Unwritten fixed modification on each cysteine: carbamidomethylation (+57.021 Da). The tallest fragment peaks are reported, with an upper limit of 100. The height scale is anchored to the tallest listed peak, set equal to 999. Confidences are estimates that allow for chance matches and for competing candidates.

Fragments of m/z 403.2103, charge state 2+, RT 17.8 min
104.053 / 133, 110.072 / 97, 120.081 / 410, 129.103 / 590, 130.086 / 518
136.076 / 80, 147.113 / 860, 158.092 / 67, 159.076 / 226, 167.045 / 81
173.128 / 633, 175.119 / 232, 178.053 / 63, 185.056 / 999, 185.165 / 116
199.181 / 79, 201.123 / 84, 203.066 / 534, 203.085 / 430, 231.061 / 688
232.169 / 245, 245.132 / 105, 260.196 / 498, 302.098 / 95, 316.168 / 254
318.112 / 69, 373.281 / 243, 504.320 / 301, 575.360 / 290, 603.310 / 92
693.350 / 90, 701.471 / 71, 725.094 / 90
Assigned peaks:
- 147.113: y_1
- 260.196: y_2
- 373.281: y_3
- 504.320: y_4
- 575.360: y_5
- 231.061: b_2
- 302.098: b_3
- 129.103: y_1-18
- 130.086: y_1-17
- 203.066: a_2
- 203.085: internal AM
- 245.132: internal ML
- 316.168: internal AML
- 318.112: internal DAM
- 104.053: imm(M)
Call: DDAMLLK (99%)
PTMs: none
Calculated mass: 804.4051 Da
Mass error: +1.1 ppm
Intensity explained: 60%
Bond coverage: 5 of 6
Source protein: 60 kDa heat shock protein, mitochondrial (HSPD1, P10809)
Protein's organism: Homo sapiens

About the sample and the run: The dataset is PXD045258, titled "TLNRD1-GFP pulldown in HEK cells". Organism of origin: Homo sapiens. Conditions of this sample: strain: HEK293T; material: cell lysate; genotype: transient expression of GFP-TLNRD1; treatment: GFP-TLNRD1 bait; medium: DMEM with 10% fetal bovine serum; extract: GFP-Trap pulldown. Proteolysis was carried out with trypsin. Fragmentation was carried out by HCD, with Orbitrap Fusion Lumos as the instrument.